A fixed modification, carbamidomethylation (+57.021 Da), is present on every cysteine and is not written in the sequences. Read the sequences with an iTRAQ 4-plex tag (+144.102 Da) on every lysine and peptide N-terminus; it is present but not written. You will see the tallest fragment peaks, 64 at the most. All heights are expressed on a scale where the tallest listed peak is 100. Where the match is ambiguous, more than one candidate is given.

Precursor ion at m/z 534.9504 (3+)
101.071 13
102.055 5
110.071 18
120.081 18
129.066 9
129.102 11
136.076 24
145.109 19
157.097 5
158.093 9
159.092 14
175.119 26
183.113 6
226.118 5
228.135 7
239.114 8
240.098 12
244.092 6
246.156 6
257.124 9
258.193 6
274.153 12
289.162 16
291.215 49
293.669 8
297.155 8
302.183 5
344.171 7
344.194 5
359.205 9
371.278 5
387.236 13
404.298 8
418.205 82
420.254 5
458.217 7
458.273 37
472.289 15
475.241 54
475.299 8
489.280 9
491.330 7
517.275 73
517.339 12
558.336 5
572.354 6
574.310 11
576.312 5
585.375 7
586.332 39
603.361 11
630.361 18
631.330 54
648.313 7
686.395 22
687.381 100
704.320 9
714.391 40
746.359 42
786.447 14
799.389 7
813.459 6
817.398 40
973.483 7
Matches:
1. SADVLGVADGVGGWR (near certain)
Molecular formula: C67[13C]3H111N20[15N]O22
Share of listed intensity explained: 55%
Measured neutral mass: 1601.829 Da
Residues the ladder does not order: S1-D3, G12-W14
Annotated peaks:
129.102,int. GV-CO
145.109,tag ion
157.097,int. GV
158.093,y1-NH3
159.092,imm(W)
175.119,y1
228.135,int. GVA
244.092,int. ADG
344.171,y2-NH3
418.205,b3
458.217,y4-NH3
475.241,y4
489.280,a4
517.275,b4
574.310,y5
630.361,b5
631.330,y6
687.381,b6
746.359,y7
786.447,b7
799.389,y8-H2O
817.398,y8
973.483,y10

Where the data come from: Organism of origin: Mus musculus. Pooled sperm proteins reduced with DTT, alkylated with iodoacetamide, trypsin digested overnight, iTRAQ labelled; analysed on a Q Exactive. Conditions of this sample: material: sperm; itraq mix: Cmtm4 knockout and wild type. Protease used: trypsin. The data come from Q Exactive.